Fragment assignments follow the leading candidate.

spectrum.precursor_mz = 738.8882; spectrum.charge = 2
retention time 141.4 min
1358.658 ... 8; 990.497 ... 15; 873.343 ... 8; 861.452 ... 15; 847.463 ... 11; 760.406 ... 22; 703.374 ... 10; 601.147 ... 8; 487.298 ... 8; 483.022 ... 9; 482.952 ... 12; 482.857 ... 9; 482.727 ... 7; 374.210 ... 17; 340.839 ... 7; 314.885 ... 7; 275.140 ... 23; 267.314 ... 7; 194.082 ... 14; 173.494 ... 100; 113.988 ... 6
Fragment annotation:
| m/z | ion |
|---|---|
| 703.37 | y7 |
| 760.41 | y8 |
| 861.45 | y9 |
| 990.50 | y10 |
| 275.14 | b2 |
| 374.21 | b3 |
| 487.30 | b4 |
Peptide call: [+27.9949]-FVVLETGGEAGITR (prob. 0.40)
Precursor neutral mass: 1475.762 Da

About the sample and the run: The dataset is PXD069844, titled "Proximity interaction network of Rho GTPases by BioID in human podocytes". Organism of origin: Homo sapiens. The sample: material: immortalized podocytes, streptavidin pulldown; treatment: BioID bait Cdc42; genotype: wild type. The peptides come from proteins digested with trypsin. The peptides were measured on Orbitrap Fusion.